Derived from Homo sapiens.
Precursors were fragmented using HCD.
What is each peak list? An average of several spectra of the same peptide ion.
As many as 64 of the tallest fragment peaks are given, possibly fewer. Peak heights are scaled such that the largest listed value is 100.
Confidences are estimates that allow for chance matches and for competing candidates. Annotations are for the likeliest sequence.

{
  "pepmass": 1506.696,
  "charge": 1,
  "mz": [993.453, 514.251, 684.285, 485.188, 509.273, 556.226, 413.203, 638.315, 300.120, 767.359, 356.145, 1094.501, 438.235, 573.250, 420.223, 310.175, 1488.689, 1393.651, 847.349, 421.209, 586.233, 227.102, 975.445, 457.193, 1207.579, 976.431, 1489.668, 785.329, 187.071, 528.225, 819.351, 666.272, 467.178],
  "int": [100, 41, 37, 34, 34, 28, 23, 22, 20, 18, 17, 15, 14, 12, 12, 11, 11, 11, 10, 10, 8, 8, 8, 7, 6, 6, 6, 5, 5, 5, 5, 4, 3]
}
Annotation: 310.175 [y2 +YK], 438.235 [y3 +Q], 509.273 [y4 +A], 638.315 [y5 +E], 767.359 [y6 +E], 993.453 [y8 +PE], 1094.501 [y9 +T], 1207.579 [y10 +L], 1393.651 [y12 +GE], 300.120 [b3 +(ac)-AGE], 413.203 [b4 +L], 514.251 [b5 +T], 420.223 [y3-H2O], 975.445 [y8-H2O], 976.431 [y8-NH3], 1488.689 [precursor-H2O], 1489.668 [precursor-NH3], 187.071 [GE internal], 227.102 [PE internal], 356.145 [PEE internal], 457.193 [TPEE internal], 485.188 [PEEE internal], 556.226 [PEEEA internal], 684.285 [PEEEAQ internal]
Proposed sequence: (ac)-AGELTPEEEAQYK (99%)
Elemental formula: C65H99N15O26
Calculated monoisotopic mass: 1505.6886 Da
Bonds covered: 9 of 12
Protein: Calmodulin-like protein 5 (CALML5, Q9NZT1)